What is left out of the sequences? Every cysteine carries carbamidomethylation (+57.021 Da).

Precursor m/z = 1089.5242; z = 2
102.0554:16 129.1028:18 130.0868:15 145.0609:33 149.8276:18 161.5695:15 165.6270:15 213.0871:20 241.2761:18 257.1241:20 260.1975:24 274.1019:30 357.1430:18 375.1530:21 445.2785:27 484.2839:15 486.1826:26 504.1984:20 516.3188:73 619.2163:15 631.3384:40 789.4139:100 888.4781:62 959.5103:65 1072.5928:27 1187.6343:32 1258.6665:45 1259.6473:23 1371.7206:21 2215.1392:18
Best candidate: SGETEDSTIADIAVGTN[Deamidated]AGQIK - high, 98%
Share of listed intensity explained: 84% | Cleavages seen: 16 of 21 | Taxon: Cupriavidus necator | Observed mass: 2177.034 Da | Order not shown by the fragments: S1-G2, S7-T8, G15-T16, G19-Q20, I21-K22
Labelled peaks:
102.0554	imm. E
129.1028	y1-H2O
130.0868	y1-NH3
145.0609	b2
257.1241	AGQ internal
260.1975	y2
274.1019	b3
357.1430	b4-H2O
375.1530	b4
445.2785	y4
486.1826	b5-H2O
504.1984	b5
516.3188	y5
619.2163	b6
631.3384	y6
789.4139	y8
888.4781	y9
959.5103	y10
1072.5928	y11
1187.6343	y12
1258.6665	y13
1371.7206	y14

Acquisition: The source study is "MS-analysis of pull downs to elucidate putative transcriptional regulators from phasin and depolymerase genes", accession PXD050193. The sample was taken from Cupriavidus necator H16. Conditions of this sample: strain: Re2058/pCB113 (derived from H16); material: promoter pull-down eluate from crude protein extract; medium: mineral salts medium with canola oil and urea; treatment: promoter DNA pull-down. Digestion enzyme: trypsin. The experiment used Q Exactive HF as its mass spectrometer. These are deconvoluted peaks, so an ion of higher charge, the precursor included, can appear at its 1+ m/z.